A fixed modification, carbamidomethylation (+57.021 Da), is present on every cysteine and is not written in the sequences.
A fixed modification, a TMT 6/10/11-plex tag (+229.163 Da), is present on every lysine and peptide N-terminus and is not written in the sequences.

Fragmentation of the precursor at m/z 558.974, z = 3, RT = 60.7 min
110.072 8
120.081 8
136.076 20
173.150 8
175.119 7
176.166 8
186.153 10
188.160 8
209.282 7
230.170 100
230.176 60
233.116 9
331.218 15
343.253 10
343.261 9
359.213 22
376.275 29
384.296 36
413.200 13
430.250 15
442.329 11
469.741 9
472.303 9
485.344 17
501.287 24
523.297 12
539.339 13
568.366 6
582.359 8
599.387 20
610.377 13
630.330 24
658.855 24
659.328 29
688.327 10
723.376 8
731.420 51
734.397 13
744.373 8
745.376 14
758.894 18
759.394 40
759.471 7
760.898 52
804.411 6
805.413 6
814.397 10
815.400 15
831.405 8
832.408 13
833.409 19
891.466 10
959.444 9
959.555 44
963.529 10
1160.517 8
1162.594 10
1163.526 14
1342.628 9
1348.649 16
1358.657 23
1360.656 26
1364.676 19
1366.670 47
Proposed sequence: no peptide assigned
Measured neutral mass: 1673.900 Da

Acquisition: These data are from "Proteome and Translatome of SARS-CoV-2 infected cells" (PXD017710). Source organism: Homo sapiens. Experimental condition: run type: fraction series; material: cells; fraction: 3. Proteins were subjected to digestion with trypsin. Acquisition details: instrument Q Exactive HF, fragmentation HCD.